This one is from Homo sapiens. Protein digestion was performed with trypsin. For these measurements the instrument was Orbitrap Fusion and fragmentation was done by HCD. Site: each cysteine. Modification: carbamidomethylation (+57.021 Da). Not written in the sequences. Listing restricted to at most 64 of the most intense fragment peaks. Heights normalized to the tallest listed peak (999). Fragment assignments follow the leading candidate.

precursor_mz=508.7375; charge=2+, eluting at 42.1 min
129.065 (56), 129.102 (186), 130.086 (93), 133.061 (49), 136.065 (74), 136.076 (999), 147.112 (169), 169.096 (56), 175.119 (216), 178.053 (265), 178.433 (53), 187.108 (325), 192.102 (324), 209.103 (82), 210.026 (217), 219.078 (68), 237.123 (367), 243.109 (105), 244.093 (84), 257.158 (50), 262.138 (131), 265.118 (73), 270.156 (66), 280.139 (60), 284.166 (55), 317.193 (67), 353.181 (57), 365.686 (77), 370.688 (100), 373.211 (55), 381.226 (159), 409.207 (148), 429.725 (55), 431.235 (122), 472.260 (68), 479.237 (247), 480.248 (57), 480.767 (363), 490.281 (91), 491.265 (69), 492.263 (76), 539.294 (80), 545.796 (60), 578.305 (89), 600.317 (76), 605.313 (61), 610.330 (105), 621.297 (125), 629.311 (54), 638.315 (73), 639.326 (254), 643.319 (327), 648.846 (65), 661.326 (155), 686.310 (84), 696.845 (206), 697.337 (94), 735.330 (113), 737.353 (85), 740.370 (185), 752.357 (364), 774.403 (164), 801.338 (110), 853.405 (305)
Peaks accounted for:
  147.112 y(1) +K
  262.138 y(2) +D
  409.207 y(3) +F
  638.315 y(5) +QT
  752.357 y(6) +N
  853.405 y(7) +T
  265.118 b(2) +YT
  129.102 y(1)-H2O
  130.086 y(1)-NH3
  735.330 y(6)-NH3
  237.123 a(2)
  136.076 Y immonium
Matches:
1. YTNQTFDK (very strong, 99%)
Elemental formula: C45H65N11O16; Calculated mass: 1015.4611 Da; Error: -0.6 ppm; Observed mass: 1015.460 Da; Stretches of unproven order: Q4-T5